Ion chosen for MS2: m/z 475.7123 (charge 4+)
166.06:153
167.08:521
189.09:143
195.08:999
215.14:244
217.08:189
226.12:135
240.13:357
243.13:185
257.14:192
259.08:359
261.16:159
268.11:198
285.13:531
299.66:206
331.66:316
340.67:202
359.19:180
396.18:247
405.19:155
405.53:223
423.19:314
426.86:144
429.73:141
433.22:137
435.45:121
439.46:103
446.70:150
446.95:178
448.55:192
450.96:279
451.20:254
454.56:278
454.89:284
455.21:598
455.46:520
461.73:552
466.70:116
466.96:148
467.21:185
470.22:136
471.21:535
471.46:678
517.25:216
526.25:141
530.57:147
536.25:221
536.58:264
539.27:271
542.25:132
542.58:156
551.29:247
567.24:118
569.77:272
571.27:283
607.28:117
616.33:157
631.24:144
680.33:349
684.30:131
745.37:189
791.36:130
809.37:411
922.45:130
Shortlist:
* QM[Oxidation]EKDNSELEEKM[Oxidation]EK 99%
Elemental formula: C75H126N20O33S2; Calculated monoisotopic mass: 1898.8238 Da; Matched intensity: 40%; Observed mass: 1898.820 Da; Order not shown by the fragments: Q1-M2, E3-K4, D5-N6, M13-K15
Peak identities: 259.08 is b2-17; 331.66 is y5-18^2; 340.67 is y5^2; 359.19 is y3-64; 396.18 is y6-18^2; 405.19 is y6^2; 423.19 is y3; 429.73 is y7-64^2; 461.73 is y7^2; 471.21 is p-18^4; 471.46 is p-17^4; 517.25 is y8-18^2; 526.25 is y8^2; 542.25 is y13^3; 542.58 is y13^3 13C; 551.29 is y4; 569.77 is y9^2; 616.33 is y5-64; 631.24 is b5-17; 680.33 is y5; 684.30 is y11^2; 745.37 is y6-64; 791.36 is y6-18; 809.37 is y6; 922.45 is y7

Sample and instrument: The sample was prepared from Homo sapiens. Conditions of this sample: material: purified recombinant MRN complex with ATM and DNA; strain: Expi293F (expression host); treatment: BS3 crosslinking with 80 bp dsDNA, ATP and ATM; extract: in-gel trypsin digest. Digestion enzyme: trypsin. Acquisition instrument: Orbitrap Exploris 480. Processing: isotope clusters collapsed and converted to charge 1; other peaks left as measured.